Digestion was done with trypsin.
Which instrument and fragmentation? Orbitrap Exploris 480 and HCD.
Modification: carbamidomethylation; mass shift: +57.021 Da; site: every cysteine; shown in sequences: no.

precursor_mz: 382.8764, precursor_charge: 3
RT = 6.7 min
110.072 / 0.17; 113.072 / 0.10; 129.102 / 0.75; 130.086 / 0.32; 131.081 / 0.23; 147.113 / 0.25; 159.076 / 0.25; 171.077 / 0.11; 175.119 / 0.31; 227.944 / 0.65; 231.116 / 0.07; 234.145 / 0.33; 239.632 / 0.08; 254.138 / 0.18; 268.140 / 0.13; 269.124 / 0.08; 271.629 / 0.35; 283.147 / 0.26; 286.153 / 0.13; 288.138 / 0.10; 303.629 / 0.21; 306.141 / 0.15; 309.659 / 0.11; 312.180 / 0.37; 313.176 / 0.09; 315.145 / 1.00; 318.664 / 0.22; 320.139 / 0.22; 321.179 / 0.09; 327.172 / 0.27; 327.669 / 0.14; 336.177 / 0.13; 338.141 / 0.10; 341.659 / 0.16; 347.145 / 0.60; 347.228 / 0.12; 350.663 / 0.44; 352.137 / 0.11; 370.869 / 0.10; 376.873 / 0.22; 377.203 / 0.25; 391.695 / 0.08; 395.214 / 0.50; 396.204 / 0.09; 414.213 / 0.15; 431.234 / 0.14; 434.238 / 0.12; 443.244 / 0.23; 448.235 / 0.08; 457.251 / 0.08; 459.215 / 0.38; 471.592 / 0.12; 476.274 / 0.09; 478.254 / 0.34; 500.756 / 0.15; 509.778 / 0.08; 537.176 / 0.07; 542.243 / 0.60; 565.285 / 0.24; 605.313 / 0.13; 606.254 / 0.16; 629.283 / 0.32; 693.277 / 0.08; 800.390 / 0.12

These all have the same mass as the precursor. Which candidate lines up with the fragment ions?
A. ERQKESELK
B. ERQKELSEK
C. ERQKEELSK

The peptide is ERQKEELSK (C). Match counts for b and y ions: 8 for A, 8 for B and 11 for C.

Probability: 99%
Fragment annotation:
y1-H2O+	129.10
y1-NH3+	130.09
y1+	147.11
y2+	234.15
b2-H2O+	268.14
b2-NH3+	269.12
b2+	286.15
b5-H2O++	327.17
b5-NH3++	327.67
b5++	336.18
y3+	347.23
precursor-H2O+++	376.87
precursor-NH3+++	377.20
b6-H2O++	391.70
b3-H2O+	396.20
b3+	414.21
y7++	431.23
b7-H2O++	448.24
y4+	476.27
b8++	500.76
y5+	605.31
b6+	800.39